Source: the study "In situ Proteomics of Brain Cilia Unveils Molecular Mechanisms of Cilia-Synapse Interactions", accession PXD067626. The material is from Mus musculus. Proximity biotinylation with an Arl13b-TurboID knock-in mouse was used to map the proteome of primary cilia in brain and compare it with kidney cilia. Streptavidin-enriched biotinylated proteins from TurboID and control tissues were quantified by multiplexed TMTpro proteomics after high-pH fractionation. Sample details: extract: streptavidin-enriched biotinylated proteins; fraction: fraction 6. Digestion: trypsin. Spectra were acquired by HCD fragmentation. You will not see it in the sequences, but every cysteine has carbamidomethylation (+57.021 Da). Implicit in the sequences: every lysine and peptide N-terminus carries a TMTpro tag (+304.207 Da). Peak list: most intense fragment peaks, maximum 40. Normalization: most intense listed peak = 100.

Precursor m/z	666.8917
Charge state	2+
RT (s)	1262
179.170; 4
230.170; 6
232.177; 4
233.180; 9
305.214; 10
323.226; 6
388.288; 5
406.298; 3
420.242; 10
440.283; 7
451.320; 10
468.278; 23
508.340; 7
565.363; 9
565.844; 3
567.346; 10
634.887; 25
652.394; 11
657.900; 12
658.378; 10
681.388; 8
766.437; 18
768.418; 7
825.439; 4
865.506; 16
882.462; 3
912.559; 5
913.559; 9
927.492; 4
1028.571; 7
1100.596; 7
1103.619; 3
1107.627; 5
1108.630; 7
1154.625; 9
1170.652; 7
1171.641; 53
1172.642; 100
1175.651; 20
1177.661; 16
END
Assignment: YVNSGGK
Conf.: confident
Chemical formula: C47[13C]14H99N11[15N]4O17
Error: -0.4 ppm
Bond coverage: 6 of 6
Protein: Zinc finger ZZ-type and EF-hand domain-containing protein 1 (Zzef1, Q5SSH7)
Order taken from the database: none
Labelled peaks:
* 468.278 = b1
* 766.437 = y5
* 865.506 = y6
* 652.394 = y4
* 305.214 = tag ion
* 658.378 = p-NH3++
* 567.346 = b2
* 451.320 = y1
* 565.363 = y3
* 681.388 = b3
* 440.283 = a1
* 508.340 = y2
* 768.418 = b4
* 825.439 = b5
* 882.462 = b6